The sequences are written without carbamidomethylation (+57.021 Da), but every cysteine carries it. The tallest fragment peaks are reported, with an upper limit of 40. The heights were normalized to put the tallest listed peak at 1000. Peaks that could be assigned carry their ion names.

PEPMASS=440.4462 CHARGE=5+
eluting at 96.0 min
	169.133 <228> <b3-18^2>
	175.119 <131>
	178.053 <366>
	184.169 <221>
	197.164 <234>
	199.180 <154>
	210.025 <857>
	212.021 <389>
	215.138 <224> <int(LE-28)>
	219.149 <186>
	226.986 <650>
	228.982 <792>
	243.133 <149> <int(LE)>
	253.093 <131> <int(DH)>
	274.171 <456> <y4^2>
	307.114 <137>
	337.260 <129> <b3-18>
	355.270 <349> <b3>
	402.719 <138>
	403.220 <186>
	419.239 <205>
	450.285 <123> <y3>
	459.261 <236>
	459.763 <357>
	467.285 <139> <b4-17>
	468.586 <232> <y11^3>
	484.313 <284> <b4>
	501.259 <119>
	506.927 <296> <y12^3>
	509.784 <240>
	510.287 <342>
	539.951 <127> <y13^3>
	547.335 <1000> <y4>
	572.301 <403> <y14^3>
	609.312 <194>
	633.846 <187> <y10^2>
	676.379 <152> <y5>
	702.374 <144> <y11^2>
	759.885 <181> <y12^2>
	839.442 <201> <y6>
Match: KLLEPVDHGKIEYEPFRK, probability 99%
PTMs: none
Elemental formula: C102H160N26O28
Precursor error: +2.3 ppm
Backbone bonds with an ion: 10 of 17
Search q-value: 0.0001

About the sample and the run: The study covers Homo sapiens and Mus musculus. Cleavage enzyme: trypsin. Acquired on Q Exactive.